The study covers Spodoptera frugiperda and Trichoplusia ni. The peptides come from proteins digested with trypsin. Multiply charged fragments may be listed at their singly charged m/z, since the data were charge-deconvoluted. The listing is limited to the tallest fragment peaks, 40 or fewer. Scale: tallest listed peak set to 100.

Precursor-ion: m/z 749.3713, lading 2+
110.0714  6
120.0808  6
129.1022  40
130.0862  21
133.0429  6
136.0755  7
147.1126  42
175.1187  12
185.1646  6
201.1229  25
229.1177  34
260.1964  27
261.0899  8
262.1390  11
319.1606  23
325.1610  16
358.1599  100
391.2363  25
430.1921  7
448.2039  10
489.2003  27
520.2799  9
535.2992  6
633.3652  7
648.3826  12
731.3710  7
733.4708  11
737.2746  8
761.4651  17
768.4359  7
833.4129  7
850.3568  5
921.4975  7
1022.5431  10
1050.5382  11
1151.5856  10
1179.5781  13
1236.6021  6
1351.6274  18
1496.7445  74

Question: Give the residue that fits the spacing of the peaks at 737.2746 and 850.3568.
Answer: For a gap of 113.0822, the match is leucine or isoleucine (L/I), with residue mass 113.0841.

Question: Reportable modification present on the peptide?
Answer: Yes, report cyclisation to pyroglutamate on the N-terminus and carbamidomethylation on C8.

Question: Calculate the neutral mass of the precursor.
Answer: 1496.728 Da = 2 × (m/z − 1.00728).

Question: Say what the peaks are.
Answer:
| m/z | ion |
|---|---|
| 147.1126 | y1 +K |
| 262.1390 | y2 +D |
| 319.1606 | y3 +G |
| 448.2039 | y4 +E |
| 737.2746 | y6 +C(cam)E |
| 850.3568 | y7 +I |
| 325.1610 | b3 +(pyro)-QGR |
| 535.2992 | b5 +PI |
| 648.3826 | b6 +L |
| 761.4651 | b7 +I |
| 921.4975 | b8 +C(cam) |
| 1050.5382 | b9 +E |
| 1179.5781 | b10 +E |
| 1236.6021 | b11 +G |
| 1351.6274 | b12 +D |
| 129.1022 | y1-H2O |
| 130.0862 | y1-NH3 |
| 430.1921 | y4-H2O |
| 733.4708 | a7 |
| 1022.5431 | a9 |
| 1151.5856 | a10 |
| 133.0429 | imm(C(cam)) |

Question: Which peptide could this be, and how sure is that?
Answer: (pyro)-QGRPILIC(cam)EEGDK
Match probability: 99%

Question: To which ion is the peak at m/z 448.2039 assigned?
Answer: The identity of the m/z 448.2039 peak is y4: the last 4 residues (EGDK), charge 1+.